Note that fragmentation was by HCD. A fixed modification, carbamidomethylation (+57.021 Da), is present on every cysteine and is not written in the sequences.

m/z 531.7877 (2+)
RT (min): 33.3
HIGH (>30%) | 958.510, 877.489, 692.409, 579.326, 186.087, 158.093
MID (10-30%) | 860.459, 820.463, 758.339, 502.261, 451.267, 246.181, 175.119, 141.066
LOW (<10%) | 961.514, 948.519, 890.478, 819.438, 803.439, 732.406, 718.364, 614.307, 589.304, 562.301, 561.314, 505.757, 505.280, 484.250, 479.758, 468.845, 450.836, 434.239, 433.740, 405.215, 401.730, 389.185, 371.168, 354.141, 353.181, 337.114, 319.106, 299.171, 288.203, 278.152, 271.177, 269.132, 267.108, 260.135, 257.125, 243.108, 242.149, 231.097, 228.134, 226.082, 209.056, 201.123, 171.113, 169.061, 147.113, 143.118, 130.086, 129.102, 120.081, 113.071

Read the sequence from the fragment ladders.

Precursor m/z = 531.7877, charge = 2+, neutral mass = 1061.561 Da.

Reading the y ions from the C-terminus, with water plus a proton (19.018) as the start:
y1 175.119: +156.101 = R
y2 288.203: +113.084 = L/I
y3 451.267: +163.064 = Y
y4 579.326: +128.059 = Q
y5 692.409: +113.083 = L/I
y6 820.463: +128.054 = Q
y7 877.489: +57.026 = G
y8 948.519: +71.030 = A
Remainder from the last y ion to MH+: 114.05 = N

In the b series, reading runs from the N-terminus and begins at a proton (1.007):
b2 186.087: +185.080 = a gap that fits A + N, or G + Q (order open)
b3 243.108: +57.021 = G
b4 371.168: +128.060 = Q
b5 484.250: +113.082 = L/I

Matched to NAGQLQYIR, 1061.562 Da calc. Telling L from I takes more than these masses.

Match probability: 99%
Peak annotations:
a2: 158.093
b2-NH3: 169.061
y1: 175.119
b2: 186.087
b3-NH3: 226.082
int. QL: 242.149
b3: 243.108
int. AGQ: 257.125
y2-NH3: 271.177
y2: 288.203
int. GQL: 299.171
b4-NH3: 354.141
b4: 371.168
int. LQY: 405.215
y3-NH3: 434.239
y3: 451.267
b5: 484.250
y4-H2O: 561.314
y4-NH3: 562.301
y4: 579.326
y5: 692.409
b7-NH3: 758.339
y6-NH3: 803.439
y6: 820.463
y7-NH3: 860.459
y7: 877.489
y8: 948.519